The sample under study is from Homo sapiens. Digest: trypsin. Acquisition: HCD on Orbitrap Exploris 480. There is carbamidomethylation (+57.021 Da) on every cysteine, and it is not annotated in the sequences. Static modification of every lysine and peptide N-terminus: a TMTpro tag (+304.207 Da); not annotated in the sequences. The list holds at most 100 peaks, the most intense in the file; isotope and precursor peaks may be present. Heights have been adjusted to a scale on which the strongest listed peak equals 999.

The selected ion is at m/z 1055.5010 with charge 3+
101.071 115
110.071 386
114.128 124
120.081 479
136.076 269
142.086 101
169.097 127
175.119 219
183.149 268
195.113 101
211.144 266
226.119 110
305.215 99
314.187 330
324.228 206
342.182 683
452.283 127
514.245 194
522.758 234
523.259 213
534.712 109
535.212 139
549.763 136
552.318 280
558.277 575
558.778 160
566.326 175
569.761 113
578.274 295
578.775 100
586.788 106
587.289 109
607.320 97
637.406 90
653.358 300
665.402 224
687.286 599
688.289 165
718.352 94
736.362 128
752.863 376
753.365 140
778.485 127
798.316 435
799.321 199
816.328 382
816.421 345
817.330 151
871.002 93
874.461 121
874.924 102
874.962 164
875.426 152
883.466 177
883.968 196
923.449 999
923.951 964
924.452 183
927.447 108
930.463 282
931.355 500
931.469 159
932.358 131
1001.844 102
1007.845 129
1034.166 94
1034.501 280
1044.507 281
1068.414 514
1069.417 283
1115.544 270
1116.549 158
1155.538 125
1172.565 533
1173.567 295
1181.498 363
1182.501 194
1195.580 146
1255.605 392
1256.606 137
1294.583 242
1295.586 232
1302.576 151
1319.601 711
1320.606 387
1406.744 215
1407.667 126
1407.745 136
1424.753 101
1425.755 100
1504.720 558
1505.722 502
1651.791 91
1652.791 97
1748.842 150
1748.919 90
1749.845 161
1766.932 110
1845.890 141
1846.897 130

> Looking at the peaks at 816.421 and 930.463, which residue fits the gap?
Taking the difference yields 114.042, in agreement with asparagine (N), residue mass 114.043.

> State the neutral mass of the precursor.
Neutral mass: 3163.481 Da; formula: (m/z − 1.00728) × 3.

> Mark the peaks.
175.119 -> y1 +R; 687.286 -> y5; 816.328 -> y6 +E; 931.355 -> y7 +D; 1068.414 -> y8 +H; 534.712 -> y8++; 1181.498 -> y9 +I; 1294.583 -> y10 +I; 1407.667 -> y11 +I; 1504.720 -> y12 +P; 752.863 -> y12++; 1651.791 -> y13 +F; 1748.842 -> y14 +P; 874.924 -> y14++; 1845.890 -> y15 +P; 923.449 -> y15++; 452.283 -> b1 +F; 566.326 -> b2 +N; 653.358 -> b3 +S; 816.421 -> b4 +Y; 930.463 -> b5 +N; 1044.507 -> b6 +N; 1115.544 -> b7 +A; 1172.565 -> b8 +G; 1319.601 -> b9 +M[+15.9949]; 798.316 -> y6-H2O; 1155.538 -> b8-NH3; 1255.605 -> b9-CH4SO; 1302.576 -> b9-NH3; 1034.166 -> prec-CH4SO+++; 183.149 -> internal-PI-CO; 195.113 -> internal-PP; 211.144 -> internal-PI; 324.228 -> internal-PII; 342.182 -> internal-PPF; 552.318 -> internal-PPFPI; 665.402 -> internal-PPFPII; 110.071 -> H immonium; 120.081 -> F immonium; 136.076 -> Y immonium; 305.215 -> intact tag; 535.212 -> y8++ M+1; 688.289 -> y5 M+1; 753.365 -> y12++ M+1; 799.321 -> y6-H2O M+1; 817.330 -> y6 M+1; 875.426 -> y14++ M+1; 923.951 -> y15++ M+1; 924.452 -> y15++ M+2; 931.469 -> b5 M+1; 932.358 -> y7 M+1; 1034.501 -> prec-CH4SO+++ M+1; 1069.417 -> y8 M+1; 1116.549 -> b7 M+1; 1173.567 -> b8 M+1; 1182.501 -> y9 M+1; 1256.606 -> b9-CH4SO M+1; 1295.586 -> y10 M+1; 1320.606 -> b9 M+1; 1505.722 -> y12 M+1; 1652.791 -> y13 M+1; 1749.845 -> y14 M+1; 1846.897 -> y15 M+1

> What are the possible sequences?
FNSYNNAGM[+15.9949]PPFPIIIHDEPTY[+79.9663]AR
Match confidence: 0.99
Also possible: none

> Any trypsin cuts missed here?
Missed sites: 0.

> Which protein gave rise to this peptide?
Inactive tyrosine-protein kinase PEAK1 (PEAK1, Q9H792), residues 595 to 618.